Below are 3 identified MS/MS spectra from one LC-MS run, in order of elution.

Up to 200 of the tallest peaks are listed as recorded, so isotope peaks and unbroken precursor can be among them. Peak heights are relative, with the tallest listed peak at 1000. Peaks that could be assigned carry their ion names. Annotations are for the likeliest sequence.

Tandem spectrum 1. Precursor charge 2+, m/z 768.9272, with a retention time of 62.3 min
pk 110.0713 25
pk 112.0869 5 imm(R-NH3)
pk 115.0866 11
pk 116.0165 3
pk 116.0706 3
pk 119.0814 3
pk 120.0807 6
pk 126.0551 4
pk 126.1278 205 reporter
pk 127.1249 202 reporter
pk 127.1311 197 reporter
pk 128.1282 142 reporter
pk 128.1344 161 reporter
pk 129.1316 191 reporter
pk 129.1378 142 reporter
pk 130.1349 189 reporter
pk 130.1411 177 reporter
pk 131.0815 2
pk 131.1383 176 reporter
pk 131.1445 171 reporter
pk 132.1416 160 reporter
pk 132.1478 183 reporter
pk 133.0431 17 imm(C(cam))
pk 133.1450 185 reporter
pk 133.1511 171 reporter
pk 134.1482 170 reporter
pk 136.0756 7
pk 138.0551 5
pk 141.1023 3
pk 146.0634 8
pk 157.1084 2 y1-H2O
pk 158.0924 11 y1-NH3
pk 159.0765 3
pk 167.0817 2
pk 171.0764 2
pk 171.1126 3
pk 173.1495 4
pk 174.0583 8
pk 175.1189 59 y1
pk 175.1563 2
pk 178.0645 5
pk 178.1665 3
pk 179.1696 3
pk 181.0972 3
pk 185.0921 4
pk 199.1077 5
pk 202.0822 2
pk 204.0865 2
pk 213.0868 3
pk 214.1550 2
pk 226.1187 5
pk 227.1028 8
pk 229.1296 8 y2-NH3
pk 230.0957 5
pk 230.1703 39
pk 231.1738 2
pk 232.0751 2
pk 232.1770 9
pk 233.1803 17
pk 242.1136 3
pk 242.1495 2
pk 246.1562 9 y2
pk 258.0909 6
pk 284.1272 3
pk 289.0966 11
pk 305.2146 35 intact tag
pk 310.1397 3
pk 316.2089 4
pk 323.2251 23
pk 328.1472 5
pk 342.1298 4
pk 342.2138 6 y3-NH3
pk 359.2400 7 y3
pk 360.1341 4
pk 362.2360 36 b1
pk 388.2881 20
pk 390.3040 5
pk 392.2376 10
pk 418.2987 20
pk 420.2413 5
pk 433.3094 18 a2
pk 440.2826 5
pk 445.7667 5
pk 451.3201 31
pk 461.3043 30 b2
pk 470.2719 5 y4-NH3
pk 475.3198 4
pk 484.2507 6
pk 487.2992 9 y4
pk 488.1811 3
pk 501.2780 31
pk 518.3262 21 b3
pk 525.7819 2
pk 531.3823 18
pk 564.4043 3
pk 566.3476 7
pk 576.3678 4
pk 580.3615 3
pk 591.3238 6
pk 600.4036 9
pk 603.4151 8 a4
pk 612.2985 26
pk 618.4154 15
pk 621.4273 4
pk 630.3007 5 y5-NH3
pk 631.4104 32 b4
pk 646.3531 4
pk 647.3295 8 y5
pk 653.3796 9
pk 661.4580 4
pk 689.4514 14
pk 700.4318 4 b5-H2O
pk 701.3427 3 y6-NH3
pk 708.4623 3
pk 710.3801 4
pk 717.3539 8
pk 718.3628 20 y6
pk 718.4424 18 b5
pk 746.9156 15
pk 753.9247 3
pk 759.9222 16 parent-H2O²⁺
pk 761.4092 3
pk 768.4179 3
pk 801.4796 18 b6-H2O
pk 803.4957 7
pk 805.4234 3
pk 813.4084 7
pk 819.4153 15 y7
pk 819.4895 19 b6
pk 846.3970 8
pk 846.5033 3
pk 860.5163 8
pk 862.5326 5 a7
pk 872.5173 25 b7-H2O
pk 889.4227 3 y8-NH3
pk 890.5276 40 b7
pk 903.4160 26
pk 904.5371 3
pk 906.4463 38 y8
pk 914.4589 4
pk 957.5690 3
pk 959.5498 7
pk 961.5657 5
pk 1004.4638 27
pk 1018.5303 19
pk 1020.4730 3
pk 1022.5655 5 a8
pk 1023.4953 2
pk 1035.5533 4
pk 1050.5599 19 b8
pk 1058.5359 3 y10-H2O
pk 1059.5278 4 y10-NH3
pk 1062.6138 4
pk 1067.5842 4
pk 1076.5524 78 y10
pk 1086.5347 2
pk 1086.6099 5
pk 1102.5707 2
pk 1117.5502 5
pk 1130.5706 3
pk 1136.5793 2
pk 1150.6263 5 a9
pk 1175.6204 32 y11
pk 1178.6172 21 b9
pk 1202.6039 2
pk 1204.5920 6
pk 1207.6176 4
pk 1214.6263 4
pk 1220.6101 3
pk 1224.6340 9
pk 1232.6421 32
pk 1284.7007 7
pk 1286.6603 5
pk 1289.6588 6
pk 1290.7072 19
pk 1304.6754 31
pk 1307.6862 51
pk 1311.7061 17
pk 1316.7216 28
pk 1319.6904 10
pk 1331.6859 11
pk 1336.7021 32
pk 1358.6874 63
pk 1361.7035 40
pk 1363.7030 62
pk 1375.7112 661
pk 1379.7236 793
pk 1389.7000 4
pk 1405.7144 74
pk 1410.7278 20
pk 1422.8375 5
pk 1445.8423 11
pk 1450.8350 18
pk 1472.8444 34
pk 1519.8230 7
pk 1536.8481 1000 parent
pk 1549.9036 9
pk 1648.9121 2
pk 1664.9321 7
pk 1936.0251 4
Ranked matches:
1. [+304.2071]-GVGLSTAC[+57.0215]QLAR (prob. 90%)
Precursor mass error: -1.0 ppm; Share of listed intensity explained: 61%

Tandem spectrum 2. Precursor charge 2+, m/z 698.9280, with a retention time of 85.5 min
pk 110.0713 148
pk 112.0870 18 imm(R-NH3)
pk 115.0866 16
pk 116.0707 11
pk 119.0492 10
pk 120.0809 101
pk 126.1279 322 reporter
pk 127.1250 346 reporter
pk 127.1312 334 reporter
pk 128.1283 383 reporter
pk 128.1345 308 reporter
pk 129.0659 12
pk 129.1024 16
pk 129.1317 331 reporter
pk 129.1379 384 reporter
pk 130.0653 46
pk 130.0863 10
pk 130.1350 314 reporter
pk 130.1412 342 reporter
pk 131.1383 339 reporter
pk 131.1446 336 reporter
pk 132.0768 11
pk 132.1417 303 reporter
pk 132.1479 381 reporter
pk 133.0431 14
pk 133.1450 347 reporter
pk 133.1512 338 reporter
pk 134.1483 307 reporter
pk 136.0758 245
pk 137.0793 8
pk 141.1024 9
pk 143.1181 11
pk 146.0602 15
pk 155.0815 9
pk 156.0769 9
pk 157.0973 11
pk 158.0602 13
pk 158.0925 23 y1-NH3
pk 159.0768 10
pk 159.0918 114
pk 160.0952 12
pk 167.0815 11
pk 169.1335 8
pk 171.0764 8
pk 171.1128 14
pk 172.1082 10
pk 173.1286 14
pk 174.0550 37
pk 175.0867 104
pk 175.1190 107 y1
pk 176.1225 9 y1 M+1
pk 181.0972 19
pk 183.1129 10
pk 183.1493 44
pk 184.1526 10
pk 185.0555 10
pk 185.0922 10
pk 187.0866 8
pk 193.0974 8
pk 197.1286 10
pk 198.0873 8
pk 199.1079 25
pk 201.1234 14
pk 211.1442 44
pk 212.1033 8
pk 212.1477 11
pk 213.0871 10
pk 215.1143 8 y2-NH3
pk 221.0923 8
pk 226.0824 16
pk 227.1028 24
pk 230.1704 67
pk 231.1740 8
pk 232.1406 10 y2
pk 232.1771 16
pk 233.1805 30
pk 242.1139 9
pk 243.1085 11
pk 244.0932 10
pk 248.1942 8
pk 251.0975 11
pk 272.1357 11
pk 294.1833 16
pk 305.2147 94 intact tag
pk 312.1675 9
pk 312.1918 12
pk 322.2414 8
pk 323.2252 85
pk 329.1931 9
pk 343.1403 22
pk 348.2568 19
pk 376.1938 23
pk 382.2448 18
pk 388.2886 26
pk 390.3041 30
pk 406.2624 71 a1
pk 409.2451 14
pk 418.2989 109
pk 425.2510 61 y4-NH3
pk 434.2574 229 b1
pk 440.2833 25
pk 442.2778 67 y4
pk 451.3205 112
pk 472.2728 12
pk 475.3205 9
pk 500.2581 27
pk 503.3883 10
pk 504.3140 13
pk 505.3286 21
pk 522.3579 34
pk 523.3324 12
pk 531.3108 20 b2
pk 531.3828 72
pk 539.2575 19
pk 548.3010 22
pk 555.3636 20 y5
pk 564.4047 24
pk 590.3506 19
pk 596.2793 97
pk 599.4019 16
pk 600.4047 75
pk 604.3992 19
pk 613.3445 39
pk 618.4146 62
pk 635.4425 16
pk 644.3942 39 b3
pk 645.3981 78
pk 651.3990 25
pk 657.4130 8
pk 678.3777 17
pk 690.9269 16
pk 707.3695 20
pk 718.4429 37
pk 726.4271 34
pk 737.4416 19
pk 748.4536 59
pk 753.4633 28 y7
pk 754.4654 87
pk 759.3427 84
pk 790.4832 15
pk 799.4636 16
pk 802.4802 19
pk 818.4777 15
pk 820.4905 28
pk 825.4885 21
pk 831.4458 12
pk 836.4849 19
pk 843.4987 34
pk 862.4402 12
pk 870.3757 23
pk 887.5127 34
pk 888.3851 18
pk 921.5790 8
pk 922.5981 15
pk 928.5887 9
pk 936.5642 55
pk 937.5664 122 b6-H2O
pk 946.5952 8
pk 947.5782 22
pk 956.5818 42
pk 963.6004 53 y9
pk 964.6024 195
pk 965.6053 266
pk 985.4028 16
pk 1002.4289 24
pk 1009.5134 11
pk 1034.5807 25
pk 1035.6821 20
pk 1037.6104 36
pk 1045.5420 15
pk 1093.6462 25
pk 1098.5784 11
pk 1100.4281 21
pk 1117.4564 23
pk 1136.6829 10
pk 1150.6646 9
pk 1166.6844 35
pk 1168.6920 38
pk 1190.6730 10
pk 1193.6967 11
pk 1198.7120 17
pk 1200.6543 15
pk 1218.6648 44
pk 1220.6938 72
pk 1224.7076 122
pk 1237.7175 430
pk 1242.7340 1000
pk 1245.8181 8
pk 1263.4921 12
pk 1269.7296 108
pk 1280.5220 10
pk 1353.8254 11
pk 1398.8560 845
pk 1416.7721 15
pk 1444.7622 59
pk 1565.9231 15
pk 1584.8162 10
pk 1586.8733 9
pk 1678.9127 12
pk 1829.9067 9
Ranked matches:
1. [+304.2071]-EPLPTLPLGR (prob. 90%)
Precursor mass error: +0.3 ppm; Share of listed intensity explained: 47%

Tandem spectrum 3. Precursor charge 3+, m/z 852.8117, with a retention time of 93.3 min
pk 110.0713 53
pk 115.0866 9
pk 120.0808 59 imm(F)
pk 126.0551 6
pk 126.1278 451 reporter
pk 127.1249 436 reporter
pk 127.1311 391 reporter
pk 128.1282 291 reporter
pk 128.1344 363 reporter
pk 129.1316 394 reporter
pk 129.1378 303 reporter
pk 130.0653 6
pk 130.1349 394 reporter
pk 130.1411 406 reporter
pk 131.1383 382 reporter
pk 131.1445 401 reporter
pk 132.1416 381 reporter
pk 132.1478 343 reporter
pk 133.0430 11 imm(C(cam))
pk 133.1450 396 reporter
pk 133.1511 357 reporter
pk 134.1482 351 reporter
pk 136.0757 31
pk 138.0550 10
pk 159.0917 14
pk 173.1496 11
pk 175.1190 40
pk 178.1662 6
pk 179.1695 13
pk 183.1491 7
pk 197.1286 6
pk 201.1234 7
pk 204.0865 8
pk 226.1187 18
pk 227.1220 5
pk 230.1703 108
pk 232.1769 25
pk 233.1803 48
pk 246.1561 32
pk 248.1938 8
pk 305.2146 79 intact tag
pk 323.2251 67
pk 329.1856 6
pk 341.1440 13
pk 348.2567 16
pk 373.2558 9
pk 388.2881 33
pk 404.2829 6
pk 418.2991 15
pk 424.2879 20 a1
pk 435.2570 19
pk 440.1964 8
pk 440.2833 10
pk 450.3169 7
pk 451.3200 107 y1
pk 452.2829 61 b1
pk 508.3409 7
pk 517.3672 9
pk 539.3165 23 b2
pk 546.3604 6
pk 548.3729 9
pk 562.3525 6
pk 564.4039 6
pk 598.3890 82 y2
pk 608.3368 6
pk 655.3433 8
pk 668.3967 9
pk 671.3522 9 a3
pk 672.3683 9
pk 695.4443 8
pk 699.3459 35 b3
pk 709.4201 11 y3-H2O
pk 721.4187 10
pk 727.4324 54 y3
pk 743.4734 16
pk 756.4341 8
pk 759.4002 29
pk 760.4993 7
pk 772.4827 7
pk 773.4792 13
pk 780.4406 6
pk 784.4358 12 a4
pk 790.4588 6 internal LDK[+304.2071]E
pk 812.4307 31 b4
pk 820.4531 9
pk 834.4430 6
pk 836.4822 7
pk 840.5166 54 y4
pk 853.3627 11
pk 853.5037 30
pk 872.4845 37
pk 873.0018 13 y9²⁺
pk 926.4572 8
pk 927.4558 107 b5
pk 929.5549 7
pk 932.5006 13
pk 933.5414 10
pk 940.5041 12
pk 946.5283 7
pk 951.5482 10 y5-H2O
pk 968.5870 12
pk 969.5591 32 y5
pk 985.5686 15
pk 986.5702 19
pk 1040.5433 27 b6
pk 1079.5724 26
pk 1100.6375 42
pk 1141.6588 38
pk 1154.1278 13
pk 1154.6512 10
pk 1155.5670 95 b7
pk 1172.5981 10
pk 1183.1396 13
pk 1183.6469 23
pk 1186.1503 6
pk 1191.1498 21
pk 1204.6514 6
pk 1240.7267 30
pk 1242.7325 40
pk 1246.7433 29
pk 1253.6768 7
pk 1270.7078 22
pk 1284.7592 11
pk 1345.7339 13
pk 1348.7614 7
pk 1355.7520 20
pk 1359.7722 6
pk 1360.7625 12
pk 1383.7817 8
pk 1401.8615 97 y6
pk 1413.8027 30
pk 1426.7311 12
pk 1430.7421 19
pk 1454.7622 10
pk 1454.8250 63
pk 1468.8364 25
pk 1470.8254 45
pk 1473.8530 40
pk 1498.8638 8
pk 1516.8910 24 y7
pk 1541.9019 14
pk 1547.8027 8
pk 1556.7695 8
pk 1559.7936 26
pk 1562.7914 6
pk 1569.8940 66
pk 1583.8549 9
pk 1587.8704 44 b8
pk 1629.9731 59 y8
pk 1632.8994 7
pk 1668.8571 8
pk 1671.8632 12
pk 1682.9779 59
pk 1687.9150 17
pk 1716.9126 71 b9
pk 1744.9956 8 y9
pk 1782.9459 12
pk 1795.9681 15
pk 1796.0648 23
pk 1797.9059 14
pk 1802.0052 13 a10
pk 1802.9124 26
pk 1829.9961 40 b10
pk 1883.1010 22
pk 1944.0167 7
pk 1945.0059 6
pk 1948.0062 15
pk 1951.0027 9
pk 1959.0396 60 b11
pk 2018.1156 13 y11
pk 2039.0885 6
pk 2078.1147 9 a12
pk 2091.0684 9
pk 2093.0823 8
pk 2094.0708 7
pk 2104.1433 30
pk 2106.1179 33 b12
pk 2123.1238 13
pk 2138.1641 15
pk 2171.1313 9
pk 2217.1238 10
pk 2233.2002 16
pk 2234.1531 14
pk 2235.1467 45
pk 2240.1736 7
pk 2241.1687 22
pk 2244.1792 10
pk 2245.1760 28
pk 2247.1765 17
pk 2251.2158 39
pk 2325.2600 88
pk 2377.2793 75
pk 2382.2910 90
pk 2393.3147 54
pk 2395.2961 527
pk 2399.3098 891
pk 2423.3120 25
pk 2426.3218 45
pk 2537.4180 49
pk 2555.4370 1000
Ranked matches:
1. [+304.2071]-FSC[+57.0215]IDLDK[+304.2071]ELEFK[+304.2071] (prob. 99%)
Precursor mass error: +0.2 ppm; Share of listed intensity explained: 59%
Further peaks fit a co-eluting peptide: [+304.2071]-LVSRPQDALEGVILSPSLEAR (3+, m/z 852.16): y1 175.1190, y2 246.1561, b2 517.3672, y6 672.3683, y7 759.4002, b4 760.4993, y8 872.4845, y9 985.5686, b7 1100.6375, y11 1141.6588, y12 1270.7078, b9 1284.7592, y13 1383.7817, b10 1413.8027, y14 1454.8250, b11 1470.8254, b12 1569.8940, b13 1682.9779, b14 1796.0648, b15 1883.1010

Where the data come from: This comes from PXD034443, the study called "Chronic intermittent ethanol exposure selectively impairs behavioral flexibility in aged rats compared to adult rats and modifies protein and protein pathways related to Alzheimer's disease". Species sampled: Rattus norvegicus. Sample conditions: material: hippocampus; time: young adult (8 weeks old at start); tmt mix: ethanol gavage and water gavage rats; fraction: 6. Digestion: trypsin. Measurements were performed with Q Exactive HF as the instrument.